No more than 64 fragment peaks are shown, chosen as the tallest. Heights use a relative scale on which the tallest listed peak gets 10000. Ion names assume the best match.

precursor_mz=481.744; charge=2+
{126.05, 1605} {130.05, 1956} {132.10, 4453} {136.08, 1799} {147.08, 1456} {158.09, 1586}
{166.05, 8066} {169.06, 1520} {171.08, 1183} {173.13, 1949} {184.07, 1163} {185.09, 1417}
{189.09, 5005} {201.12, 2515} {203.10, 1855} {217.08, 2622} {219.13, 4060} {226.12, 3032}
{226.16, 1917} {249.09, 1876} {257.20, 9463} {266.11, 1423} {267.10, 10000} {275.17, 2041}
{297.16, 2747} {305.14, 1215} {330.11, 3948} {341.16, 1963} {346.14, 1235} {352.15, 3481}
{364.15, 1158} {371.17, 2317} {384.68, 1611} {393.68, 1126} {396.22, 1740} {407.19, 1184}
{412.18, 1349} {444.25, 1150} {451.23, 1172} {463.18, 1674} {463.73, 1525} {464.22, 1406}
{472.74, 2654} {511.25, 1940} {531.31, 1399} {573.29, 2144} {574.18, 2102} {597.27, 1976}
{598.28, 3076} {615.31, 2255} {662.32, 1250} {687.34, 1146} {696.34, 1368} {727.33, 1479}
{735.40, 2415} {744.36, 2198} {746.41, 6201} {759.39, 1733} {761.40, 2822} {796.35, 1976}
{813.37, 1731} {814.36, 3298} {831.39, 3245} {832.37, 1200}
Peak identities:
132.10: y1 +L
219.13: y2 +S
746.41: y7
217.08: b2 +SE
444.25: b4 +KV
573.29: b5 +E
687.34: b6 +N
744.36: b7 +G
831.39: b8 +S
201.12: y2-H2O
727.33: b7-NH3
813.37: b8-H2O
814.36: b8-NH3
407.19: b8-H2O++
189.09: a2
472.74: prec-H2O++
Candidate: SEKVENGSL, probability 99%
PTMs: none | Molecular formula: C39H67N11O17 | Explained intensity: 29% | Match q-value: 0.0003 | Species: Homo sapiens

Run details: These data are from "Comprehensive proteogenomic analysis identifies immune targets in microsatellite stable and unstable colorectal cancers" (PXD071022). Sample: Homo sapiens. Recorded for this sample: material: primary tumor tissue (large intestine); clinical group: colorectal adenocarcinoma; extract: HLA class I peptides (W6/32 immunoprecipitation). The peptides were not produced by a protease digestion step. The data come from Orbitrap Ascend.